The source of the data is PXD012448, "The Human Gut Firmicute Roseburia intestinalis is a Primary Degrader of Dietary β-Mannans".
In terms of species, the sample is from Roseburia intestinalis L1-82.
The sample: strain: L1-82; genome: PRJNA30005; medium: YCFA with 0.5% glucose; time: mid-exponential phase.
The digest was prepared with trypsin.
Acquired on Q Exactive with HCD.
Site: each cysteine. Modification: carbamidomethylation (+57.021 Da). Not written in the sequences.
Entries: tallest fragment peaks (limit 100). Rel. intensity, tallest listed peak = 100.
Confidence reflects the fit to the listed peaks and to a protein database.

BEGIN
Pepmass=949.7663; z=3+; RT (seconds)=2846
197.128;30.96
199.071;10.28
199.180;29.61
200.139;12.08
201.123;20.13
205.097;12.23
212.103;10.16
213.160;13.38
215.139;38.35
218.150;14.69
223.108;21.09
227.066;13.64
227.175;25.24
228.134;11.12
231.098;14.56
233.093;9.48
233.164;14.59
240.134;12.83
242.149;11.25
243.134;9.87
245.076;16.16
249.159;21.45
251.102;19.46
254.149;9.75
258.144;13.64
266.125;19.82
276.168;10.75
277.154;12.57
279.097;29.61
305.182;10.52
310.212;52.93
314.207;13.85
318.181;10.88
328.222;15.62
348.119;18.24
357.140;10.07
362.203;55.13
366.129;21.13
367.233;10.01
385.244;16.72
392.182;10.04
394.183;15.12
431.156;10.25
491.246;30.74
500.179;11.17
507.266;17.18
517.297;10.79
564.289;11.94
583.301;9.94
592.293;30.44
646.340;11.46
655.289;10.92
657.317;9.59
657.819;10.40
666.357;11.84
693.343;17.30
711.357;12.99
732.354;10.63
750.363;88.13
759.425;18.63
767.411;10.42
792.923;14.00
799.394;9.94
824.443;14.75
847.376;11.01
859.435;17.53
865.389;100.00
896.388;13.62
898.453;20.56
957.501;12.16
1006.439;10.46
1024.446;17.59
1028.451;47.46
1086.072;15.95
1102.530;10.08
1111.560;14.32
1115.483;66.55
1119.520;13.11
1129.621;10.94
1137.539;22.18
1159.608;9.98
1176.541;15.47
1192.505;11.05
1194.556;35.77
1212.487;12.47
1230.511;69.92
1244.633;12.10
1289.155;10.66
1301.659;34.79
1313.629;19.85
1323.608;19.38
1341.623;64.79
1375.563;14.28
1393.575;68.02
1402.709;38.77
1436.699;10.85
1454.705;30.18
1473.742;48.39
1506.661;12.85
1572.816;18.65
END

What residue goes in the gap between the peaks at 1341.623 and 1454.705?
The residue matching the gap of 113.082 is leucine or isoleucine (L/I), residue mass 113.084.

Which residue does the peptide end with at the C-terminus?
That is lysine (K).

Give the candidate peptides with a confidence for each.
EDWSLGAHQLGFIYDSYDGTTEGSAK (prob. 99%)

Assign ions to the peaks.
218.150 y2, 305.182 y3, 362.203 y4, 491.246 y5, 592.293 y6, 693.343 y7, 750.363 y8, 865.389 y9, 1028.451 y10, 1115.483 y11, 1230.511 y12, 1393.575 y13, 1506.661 y14, 245.076 b2, 431.156 b3, 896.388 b8, 1024.446 b9, 1137.539 b10, 1194.556 b11, 1341.623 b12, 1454.705 b13, 200.139 y2-H2O, 201.123 y2-NH3, 732.354 y8-H2O, 847.376 y9-H2O, 1375.563 y13-H2O, 227.066 b2-H2O, 500.179 b4-H2O, 1006.439 b9-H2O, 1119.520 b10-H2O, 1176.541 b11-H2O, 1323.608 b12-H2O, 1436.699 b13-H2O, 1313.629 a12, 205.097 int. GF, 223.108 int. SY-CO, 231.098 int. TE, 233.093 int. SY-H2O, 240.134 int. SLG-H2O, 242.149 int. QL, 249.159 int. IY-CO, 251.102 int. SY, 258.144 int. SLG, 266.125 int. HQ, 277.154 int. IY, 279.097 int. YD, 318.181 int. LGF, 348.119 int. YDS-H2O, 366.129 int. YDS, 392.182 int. IYD, 394.183 int. GAHQ